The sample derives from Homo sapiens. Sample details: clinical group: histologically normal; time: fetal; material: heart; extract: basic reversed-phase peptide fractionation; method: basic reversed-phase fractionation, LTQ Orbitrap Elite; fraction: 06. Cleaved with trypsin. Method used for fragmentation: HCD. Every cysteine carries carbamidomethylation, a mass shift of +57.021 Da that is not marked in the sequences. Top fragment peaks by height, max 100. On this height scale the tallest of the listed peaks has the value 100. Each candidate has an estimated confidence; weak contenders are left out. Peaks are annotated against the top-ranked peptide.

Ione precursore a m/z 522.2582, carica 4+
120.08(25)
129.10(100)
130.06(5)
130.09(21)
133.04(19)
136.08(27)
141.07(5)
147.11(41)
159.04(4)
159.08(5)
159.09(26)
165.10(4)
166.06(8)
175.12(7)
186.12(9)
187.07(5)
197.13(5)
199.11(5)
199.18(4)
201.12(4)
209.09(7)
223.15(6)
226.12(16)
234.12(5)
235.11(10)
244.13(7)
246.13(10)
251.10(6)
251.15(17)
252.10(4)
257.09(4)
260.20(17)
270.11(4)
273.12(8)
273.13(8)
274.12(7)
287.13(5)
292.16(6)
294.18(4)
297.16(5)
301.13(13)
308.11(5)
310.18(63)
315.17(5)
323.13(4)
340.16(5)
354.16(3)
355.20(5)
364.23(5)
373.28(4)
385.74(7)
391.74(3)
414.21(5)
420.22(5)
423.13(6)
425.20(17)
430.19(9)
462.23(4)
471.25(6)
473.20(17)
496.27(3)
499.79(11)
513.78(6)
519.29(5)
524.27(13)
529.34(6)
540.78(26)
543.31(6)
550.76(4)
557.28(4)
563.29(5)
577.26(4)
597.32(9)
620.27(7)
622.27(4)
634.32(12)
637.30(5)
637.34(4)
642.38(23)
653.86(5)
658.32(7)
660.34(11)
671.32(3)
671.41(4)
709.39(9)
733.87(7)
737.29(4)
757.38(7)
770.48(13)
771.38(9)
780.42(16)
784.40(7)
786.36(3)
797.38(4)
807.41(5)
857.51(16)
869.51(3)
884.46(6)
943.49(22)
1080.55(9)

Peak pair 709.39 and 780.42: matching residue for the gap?
Delta = 71.03; match: alanine (A) (residue mass 71.04).

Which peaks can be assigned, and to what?
147.11 (y1) | 310.18 (y2) | 425.20 (y3) | 524.27 (y4) | 709.39 (y6) | 355.20 (y6++) | 780.42 (y7) | 943.49 (y8) | 315.17 (y8+++) | 1080.55 (y9) | 540.78 (y9++) | 597.32 (y10++) | 653.86 (y11++) | 733.87 (y12++) | 807.41 (y13++) | 159.04 (b1) | 287.13 (b2) | 473.20 (b4) | 620.27 (b5) | 129.10 (y1-H2O) | 130.09 (y1-NH3) | 292.16 (y2-H2O) | 270.11 (b2-NH3) | 340.16 (b3-H2O) | 364.23 (int IIH) | 414.21 (int IHY) | 420.22 (int YAGK) | 423.13 (int DFC) | 462.23 (int KADF) | 120.08 (imm F) | 133.04 (imm C(cam)) | 136.08 (imm Y)

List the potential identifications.
1. (carb)-DKADFCIIHYAGKVDYK | 99%

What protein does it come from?
Myosin-10 (MYH10, P35580), residues 571 to 587 (shared; other genes: 1).

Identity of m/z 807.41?
m/z 807.41 is identified as y13++, representing the last 13 residues (FCIIHYAGKVDYK), charge 2+.